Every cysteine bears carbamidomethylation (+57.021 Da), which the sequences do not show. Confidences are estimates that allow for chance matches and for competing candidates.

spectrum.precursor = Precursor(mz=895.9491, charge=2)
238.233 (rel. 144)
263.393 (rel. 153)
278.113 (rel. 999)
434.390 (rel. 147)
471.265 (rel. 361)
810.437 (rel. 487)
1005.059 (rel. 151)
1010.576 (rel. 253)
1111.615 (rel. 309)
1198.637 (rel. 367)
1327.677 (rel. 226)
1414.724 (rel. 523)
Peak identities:
| m/z | ion |
|---|---|
| 471.265 | y4 |
| 810.437 | y7 |
| 1010.576 | y9 |
| 1111.615 | y10 |
| 1198.637 | y11 |
| 1327.677 | y12 |
| 1414.724 | y13 |
| 278.113 | b2 |
Interpretation: YNVSESTISPIEAPQR, secure, 99%
Mods: none
Formula: C77H123N21O28
Error: -0.6 ppm
Explained intensity: 86%
Bond coverage: 8 of 15
Precursor neutral mass: 1789.884 Da

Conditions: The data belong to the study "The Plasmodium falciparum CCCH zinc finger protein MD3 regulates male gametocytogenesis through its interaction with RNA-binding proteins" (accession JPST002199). Sample conditions: organism: Plasmodium falciparum. Proteins were cut into peptides with trypsin. Fragmentation | HCD.